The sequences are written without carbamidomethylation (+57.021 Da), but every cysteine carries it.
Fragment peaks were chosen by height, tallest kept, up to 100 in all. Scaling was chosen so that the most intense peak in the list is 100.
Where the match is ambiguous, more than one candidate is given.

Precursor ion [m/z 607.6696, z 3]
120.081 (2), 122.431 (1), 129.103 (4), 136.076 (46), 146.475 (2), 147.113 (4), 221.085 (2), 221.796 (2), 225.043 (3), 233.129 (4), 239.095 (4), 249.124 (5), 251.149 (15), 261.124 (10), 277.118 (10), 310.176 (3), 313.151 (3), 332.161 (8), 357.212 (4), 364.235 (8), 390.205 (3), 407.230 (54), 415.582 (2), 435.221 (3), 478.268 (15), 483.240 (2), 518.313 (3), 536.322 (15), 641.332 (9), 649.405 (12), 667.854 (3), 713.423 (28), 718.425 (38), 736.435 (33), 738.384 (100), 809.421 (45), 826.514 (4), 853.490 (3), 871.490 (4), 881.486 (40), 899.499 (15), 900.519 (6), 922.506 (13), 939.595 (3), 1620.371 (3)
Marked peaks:
147.113  y1+ +K
310.176  y2+ +Y
407.230  y3+ +P
478.268  y4+ +A
641.332  y5+ +Y
738.384  y6+ +P
809.421  y7+ +A
922.506  y8+ +I
251.149  b2+ +LH
364.235  b3+ +I
536.322  b5+ +TA
649.405  b6+ +L
736.435  b7+ +S
899.499  b8+ +Y
129.103  y1-H2O+
390.205  y3-NH3+
518.313  b5-H2O+
718.425  b7-H2O+
881.486  b8-H2O+
233.129  internal-PY-CO
261.124  internal-PY
332.161  internal-APY
435.221  internal-ALSY
136.076  Y immonium
Possible peptides: {"LHITALSYIAPYAPYK": 0.99}
Modifications: none; Elemental formula: C89H133N19O22; Error: -0.2 ppm; Backbone bonds with an ion: 13 of 15; Species: Trichoplusia ni; Order not fixed by the main ion series: L1-H2, T4-A5

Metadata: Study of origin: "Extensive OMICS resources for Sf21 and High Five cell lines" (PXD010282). Species listed for the study: Spodoptera frugiperda and Trichoplusia ni. Recorded for this sample: strain: High Five; material: cells; extract: tryptic peptides, high pH reversed-phase prefractionated; method: MaxQuant Andromeda peak list, HCD FTMS. Peptides were produced with trypsin as the protease. Fragment m/z values are singly charged equivalents where a charge could be assigned, and as recorded otherwise.